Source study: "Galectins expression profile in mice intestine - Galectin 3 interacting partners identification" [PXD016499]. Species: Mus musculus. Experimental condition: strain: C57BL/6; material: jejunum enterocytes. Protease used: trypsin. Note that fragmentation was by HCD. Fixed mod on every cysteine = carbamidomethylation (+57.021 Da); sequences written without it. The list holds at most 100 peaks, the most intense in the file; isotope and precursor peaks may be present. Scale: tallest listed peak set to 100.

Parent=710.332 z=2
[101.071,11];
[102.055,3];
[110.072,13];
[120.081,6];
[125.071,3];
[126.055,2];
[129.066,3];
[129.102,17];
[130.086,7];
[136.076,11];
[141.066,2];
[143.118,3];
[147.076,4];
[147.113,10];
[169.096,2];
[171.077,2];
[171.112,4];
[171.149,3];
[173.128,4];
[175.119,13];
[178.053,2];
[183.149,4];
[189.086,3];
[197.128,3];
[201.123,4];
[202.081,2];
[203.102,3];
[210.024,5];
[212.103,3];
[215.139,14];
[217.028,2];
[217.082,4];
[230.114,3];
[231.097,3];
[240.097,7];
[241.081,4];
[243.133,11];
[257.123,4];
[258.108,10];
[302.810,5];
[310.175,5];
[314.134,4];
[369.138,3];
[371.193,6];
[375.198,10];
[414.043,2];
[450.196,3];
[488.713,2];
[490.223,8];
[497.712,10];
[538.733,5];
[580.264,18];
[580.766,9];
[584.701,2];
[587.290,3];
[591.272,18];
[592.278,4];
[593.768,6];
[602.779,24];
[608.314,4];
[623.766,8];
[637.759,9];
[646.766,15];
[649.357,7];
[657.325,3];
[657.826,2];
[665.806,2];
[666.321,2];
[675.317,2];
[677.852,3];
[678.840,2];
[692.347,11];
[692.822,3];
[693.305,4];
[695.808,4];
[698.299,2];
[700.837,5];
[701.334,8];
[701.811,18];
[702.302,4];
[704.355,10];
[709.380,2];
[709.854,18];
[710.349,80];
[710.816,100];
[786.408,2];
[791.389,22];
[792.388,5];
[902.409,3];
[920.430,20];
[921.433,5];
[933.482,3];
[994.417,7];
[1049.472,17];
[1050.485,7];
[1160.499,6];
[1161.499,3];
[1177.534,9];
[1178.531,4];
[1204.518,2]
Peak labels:
- 101.071: immonium Q
- 102.055: immonium E
- 175.119: y1
- 215.139: a2
- 243.133: b2
- 371.193: b3
- 375.198: y3
- 490.223: y4
- 580.264: y10-H2O++
- 580.766: y10-H2O++ M+1
- 591.272: y5
- 592.278: y5 M+1
- 698.299: b6-H2O
- 701.334: precursor-H2O++
- 704.355: y6
- 791.389: y7
- 792.388: y7 M+1
- 920.430: y8
- 921.433: y8 M+1
- 1049.472: y9
- 1160.499: y10-NH3
- 1161.499: y10-NH3 M+1
- 1177.534: y10
- 1178.531: y10 M+1
Top hit: LEQEESLTDAER
How sure: 99%
Matched intensity: 29%
Bond coverage: 9 of 11
Protein's organism: Mus musculus
Neutral mass: 1418.649 Da